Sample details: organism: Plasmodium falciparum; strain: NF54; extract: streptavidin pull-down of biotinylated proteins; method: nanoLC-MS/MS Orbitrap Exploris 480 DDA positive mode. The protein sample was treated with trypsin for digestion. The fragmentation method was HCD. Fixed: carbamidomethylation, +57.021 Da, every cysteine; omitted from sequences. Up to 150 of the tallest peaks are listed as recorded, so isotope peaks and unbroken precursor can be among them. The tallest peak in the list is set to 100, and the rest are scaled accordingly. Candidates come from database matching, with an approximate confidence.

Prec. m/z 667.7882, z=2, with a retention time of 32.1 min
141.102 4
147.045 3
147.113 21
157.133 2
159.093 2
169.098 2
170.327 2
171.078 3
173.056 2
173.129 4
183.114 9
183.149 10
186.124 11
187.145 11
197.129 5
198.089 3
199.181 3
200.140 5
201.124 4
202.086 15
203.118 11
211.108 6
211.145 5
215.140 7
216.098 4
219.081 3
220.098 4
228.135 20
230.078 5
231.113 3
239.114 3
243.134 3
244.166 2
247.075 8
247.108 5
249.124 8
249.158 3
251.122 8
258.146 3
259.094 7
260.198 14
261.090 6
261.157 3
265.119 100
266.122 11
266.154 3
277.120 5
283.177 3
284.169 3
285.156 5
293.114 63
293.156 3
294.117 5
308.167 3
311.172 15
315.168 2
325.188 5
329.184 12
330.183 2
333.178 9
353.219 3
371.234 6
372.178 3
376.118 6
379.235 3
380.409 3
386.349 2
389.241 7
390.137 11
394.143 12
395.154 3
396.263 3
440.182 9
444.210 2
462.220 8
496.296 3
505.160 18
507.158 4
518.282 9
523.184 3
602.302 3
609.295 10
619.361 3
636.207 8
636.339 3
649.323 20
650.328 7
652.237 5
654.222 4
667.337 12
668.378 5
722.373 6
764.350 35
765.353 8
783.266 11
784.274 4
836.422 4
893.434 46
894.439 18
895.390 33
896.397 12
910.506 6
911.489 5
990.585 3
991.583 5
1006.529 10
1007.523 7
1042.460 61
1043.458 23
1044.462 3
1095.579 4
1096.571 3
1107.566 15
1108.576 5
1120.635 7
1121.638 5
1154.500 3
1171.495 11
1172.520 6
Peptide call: YEFMDMEEIK - 99%
Modifications: none
Monoisotopic mass: 1333.5570 Da
Cleavages seen: 9 of 9
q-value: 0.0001
Observed mass: 1333.562 Da
Residues whose order the peaks leave open: none
Fragment matches: 147.113 -> y1, 215.140 -> int EI-CO, 219.081 -> int MD-CO, 243.134 -> int EI, 247.075 -> int MD, 249.124 -> int EF-CO, 259.094 -> int EE, 260.198 -> y2, 261.090 -> int ME, 265.119 -> a2, 266.122 -> a2 isotope, 277.120 -> int EF, 293.114 -> b2, 294.117 -> b2 isotope, 372.178 -> int EEI, 376.118 -> int DME, 389.241 -> y3, 394.143 -> int FMD, 440.182 -> b3, 505.160 -> int DMEE, 507.158 -> int MDME, 518.282 -> y4, 523.184 -> int EFMD, 649.323 -> y5, 650.328 -> y5 isotope, 764.350 -> y6, 765.353 -> y6 isotope, 895.390 -> y7, 896.397 -> y7 isotope, 1042.460 -> y8, 1043.458 -> y8 isotope, 1044.462 -> y8 2nd isotope, 1171.495 -> y9
Apparently also in the isolation window: LNTIGNLFEGEK [z=2] - 228.135 -> b2, 329.184 -> b3, 333.178 -> y3, 462.220 -> y4, 722.373 -> y6, 836.422 -> y7, 893.434 -> y8, 1006.529 -> y9, 1107.566 -> y10